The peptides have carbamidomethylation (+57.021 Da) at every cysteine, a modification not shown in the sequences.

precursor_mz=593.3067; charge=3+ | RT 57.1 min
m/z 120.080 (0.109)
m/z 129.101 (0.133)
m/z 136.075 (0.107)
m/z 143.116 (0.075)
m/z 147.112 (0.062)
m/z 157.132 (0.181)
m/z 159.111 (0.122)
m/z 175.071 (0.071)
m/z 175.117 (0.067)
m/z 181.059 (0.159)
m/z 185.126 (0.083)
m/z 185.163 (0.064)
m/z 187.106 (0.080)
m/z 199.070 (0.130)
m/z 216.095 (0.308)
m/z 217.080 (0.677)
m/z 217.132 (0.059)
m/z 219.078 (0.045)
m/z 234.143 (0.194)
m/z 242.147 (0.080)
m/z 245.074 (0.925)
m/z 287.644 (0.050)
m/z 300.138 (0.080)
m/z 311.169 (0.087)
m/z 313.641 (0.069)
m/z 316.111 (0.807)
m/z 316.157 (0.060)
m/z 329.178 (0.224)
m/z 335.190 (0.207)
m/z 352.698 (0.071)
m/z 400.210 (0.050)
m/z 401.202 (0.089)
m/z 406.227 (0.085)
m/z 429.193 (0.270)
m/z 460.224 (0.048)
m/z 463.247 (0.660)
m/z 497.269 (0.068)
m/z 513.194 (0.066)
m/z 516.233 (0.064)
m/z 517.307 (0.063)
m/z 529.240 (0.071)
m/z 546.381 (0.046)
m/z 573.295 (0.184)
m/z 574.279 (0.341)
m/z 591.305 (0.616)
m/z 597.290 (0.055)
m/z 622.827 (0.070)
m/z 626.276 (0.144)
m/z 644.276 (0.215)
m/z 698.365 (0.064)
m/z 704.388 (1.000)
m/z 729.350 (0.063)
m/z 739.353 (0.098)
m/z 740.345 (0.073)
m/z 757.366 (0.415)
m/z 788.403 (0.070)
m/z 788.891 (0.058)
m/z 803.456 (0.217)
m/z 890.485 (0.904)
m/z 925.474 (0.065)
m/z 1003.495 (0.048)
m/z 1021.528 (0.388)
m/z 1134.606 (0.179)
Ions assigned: 147.112 = y1; 234.143 = y2; 335.190 = y3; 406.227 = y4; 463.247 = y5; 591.305 = y6; 704.388 = y7; 352.698 = y7++; 803.456 = y8; 890.485 = y9; 1021.528 = y10; 1134.606 = y11; 245.074 = b2; 316.111 = b3; 429.193 = b4; 757.366 = b7; 129.101 = y1-H2O; 573.295 = y6-H2O; 574.279 = y6-NH3; 287.644 = y6-NH3++; 622.827 = y12-H2O++; 626.276 = b6-H2O; 739.353 = b7-H2O; 740.345 = b7-NH3; 217.080 = a2; 401.202 = a4; 157.132 = internal AI-CO; 159.111 = internal SV-CO; 185.126 = internal AI; 187.106 = internal SV; 216.095 = internal SQ; 219.078 = internal MS; 242.147 = internal QL; 311.169 = internal ISQ-H2O; 329.178 = internal ISQ
Top candidate: N[Deamidated]EAISQLMSVIQGATSK (confident, 98%)
Chemical formula: C74H128N20O28S; Theoretical neutral mass: 1776.8928 Da; Matched intensity: 82%; Cleavages seen: 14 of 16; Order not fixed by the main ion series: N1-E2, S5-Q6

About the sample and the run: Peptides were generated by digestion with trypsin. How were the spectra acquired? On Orbitrap Exploris 480, using HCD.